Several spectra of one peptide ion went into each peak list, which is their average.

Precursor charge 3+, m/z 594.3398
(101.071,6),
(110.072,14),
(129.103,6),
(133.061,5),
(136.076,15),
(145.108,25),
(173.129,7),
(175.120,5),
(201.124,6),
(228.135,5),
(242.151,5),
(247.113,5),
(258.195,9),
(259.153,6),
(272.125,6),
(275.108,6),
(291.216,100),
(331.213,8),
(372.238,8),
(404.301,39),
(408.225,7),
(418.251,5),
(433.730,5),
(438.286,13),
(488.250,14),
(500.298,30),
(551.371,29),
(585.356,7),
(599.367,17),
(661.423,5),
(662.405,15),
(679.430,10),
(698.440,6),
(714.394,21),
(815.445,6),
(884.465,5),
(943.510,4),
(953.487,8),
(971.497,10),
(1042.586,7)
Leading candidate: [+144.1021]-NLQVDTSSIQFIK[+144.1021]
Probability correct: 99%
Chemical formula: C74[13C]6H133N19[15N]2O24 | Calculated mass: 1779.9974 Da | Bond coverage: 10 of 12 | Order not shown by the fragments: S7-I9
Labelled peaks: y1 = 291.216; y2 = 404.301; b3 = 500.298; y3 = 551.371; intact tag = 145.108; b5 = 714.394; b4 = 599.367; y4-NH3 = 662.405; y4 = 679.430; b8-H2O = 971.497; b2 = 372.238; internal SI-CO = 173.129; b6 = 815.445; internal SI = 201.124; b1 = 259.153; imm(Q) = 101.071; b7-H2O = 884.465; internal QV = 228.135; internal LQ = 242.151; y4-H2O = 661.423

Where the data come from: The sample is from Plasmodium falciparum. Fragmentation method: HCD.